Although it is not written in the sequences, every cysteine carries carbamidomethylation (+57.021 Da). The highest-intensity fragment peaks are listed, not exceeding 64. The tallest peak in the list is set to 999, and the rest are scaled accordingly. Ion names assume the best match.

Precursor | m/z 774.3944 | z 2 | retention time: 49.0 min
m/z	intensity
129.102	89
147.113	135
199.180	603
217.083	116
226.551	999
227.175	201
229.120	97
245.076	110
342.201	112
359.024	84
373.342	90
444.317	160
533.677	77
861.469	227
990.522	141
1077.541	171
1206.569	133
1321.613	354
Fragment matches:
ion	m/z
y1 +K	147.113
y4 +IAI	444.317
y8	861.469
y9 +E	990.522
y10 +S	1077.541
y11 +E	1206.569
y12 +D	1321.613
b2 +LL	227.175
b3 +D	342.201
y1-H2O	129.102
a2	199.180
internal ES	217.083
internal LD	229.120
internal DE	245.076
Possible sequences: {"LLDESESNSEIAIK": "99%"}
Calculated monoisotopic mass: 1546.7726 Da
Precursor error: +1.0 ppm
Matched intensity: 68%
Bonds covered: 7 of 13
From protein: Protein kinase domain-containing protein (FOMPIDRAFT_1125104, S8E7C0)
Measured neutral mass: 1546.774 Da
Residues the ladder does not order: S7-E10, I11-I13

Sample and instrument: Origin (species): Fomitopsis pinicola. The protein sample was treated with trypsin for digestion. Acquisition was done on Orbitrap Exploris 480.